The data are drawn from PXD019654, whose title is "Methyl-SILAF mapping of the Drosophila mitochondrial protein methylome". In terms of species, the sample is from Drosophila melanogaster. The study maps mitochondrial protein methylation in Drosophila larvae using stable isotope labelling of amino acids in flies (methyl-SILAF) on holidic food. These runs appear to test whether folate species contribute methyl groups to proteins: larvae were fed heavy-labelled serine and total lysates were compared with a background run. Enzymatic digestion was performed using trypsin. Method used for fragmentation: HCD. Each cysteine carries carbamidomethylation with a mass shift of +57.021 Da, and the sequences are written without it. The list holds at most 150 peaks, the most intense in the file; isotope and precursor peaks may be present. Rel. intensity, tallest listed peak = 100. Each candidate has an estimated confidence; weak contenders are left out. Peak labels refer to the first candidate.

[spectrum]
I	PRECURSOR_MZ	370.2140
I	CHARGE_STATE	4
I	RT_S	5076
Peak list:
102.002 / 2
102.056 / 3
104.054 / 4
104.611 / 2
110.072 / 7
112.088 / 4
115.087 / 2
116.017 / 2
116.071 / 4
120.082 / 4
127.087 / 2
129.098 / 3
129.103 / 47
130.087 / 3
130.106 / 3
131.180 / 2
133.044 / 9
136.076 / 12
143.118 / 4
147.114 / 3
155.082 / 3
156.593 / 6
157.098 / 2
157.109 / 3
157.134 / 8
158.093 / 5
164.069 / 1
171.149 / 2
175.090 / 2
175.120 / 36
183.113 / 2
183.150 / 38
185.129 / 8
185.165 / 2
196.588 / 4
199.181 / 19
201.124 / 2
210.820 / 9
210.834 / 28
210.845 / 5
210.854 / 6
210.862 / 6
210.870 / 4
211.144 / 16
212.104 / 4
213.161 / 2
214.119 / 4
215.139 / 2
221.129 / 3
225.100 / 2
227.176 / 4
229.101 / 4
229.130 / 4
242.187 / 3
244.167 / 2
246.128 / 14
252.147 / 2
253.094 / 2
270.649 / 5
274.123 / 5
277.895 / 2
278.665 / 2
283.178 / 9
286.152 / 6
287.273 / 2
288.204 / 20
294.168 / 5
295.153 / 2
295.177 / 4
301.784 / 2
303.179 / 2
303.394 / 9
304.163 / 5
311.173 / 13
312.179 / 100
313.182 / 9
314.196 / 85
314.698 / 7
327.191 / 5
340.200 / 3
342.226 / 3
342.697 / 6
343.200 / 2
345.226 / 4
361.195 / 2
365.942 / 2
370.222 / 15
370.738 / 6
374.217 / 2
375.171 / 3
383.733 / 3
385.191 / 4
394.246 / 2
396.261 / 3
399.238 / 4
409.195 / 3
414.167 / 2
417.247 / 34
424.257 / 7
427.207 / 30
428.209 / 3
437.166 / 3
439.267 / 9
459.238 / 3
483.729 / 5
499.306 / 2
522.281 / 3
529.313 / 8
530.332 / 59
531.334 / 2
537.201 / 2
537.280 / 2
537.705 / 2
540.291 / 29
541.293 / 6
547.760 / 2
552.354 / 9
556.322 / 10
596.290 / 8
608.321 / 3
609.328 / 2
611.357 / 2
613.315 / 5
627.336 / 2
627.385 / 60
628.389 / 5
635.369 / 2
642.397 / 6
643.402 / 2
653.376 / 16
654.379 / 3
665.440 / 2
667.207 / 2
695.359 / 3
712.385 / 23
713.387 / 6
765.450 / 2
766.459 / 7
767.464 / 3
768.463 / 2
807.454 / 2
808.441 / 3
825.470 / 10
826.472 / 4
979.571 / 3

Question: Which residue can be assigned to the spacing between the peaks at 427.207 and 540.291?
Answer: Taking the difference yields 113.084, in agreement with leucine or isoleucine (L/I), residue mass 113.084.

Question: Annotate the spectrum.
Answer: 312.179 y2; 175.120 y1; 427.207 y3; 540.291 y4; 712.385 b7; 653.376 y5; 246.128 a2; 311.173 int PGGV; 825.470 b8; 313.182 y2 iso1; 283.178 int KPG; 133.044 a1; 596.290 b6-NH3; 766.459 y6; 110.072 immonium H; 424.257 int PGGVL; 541.293 y4 iso1; 156.593 y2 2+; 713.387 b7 iso1; 613.315 b6; 274.123 b2; 158.093 y1-NH3; 294.168 y2-H2O; 270.649 y4 2+; 327.191 y5 2+; 212.104 int PGG; 385.191 b3-NH3; 112.088 immonium R-NH3; 214.119 int GGV; 826.472 b8 iso1; 654.379 y5 iso1; 157.109 y1-H2O; 808.441 b8-NH3; 695.359 b7-NH3; 409.195 y3-H2O; 428.209 y3 iso1; 767.464 y6 iso1; 979.571 y9; 383.733 y6 2+; 522.281 y4-H2O; 396.261 int LKPG; 340.200 int KPGG; 295.153 y2-NH3; 807.454 b8-H2O; 768.463 y6 iso2; 635.369 y5-H2O

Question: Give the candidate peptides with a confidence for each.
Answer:
#1 CLKPGGVLLIDHR (99%)